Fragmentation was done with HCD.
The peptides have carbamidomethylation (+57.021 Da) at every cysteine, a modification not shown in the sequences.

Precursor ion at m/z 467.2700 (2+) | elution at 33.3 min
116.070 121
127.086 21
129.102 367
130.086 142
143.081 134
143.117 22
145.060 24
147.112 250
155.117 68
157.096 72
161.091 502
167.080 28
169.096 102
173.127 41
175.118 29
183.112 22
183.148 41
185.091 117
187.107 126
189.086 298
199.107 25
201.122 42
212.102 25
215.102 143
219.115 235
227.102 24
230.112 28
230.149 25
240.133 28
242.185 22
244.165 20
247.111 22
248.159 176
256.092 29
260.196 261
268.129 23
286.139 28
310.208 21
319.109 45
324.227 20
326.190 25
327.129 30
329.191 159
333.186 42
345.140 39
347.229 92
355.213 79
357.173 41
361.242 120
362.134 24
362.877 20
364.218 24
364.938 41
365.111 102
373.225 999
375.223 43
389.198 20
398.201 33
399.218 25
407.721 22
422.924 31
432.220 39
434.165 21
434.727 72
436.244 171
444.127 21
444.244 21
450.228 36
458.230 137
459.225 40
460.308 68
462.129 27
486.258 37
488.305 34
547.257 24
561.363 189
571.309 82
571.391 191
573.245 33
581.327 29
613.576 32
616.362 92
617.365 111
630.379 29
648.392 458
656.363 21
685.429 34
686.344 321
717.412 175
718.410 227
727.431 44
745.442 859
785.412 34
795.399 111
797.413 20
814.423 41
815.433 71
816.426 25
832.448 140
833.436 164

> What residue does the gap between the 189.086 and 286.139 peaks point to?
The residue mass of proline (P) is 97.053, which matches the gap of 97.053.

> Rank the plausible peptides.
{"TSPSTLSLK": "strong"}

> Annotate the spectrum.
{"y1": 147.11, "y2": 260.20, "y3": 347.23, "y4": 460.31, "y5": 561.36, "y6": 648.39, "y7": 745.44, "y7++": 373.23, "b2": 189.09, "b3": 286.14, "y1-H2O": 129.10, "y1-NH3": 130.09, "y2-H2O": 242.19, "y6-H2O": 630.38, "y7-H2O": 727.43, "y7-H2O++": 364.22, "b3-H2O": 268.13, "a2": 161.09, "internal-SP-CO": 157.10, "internal-SP-H2O": 167.08, "internal-LS-CO": 173.13, "internal-LS-H2O": 183.11, "internal-SP": 185.09, "internal-LS": 201.12}

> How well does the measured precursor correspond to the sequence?
Error in ppm: +8.1 (calculated m/z 467.2662).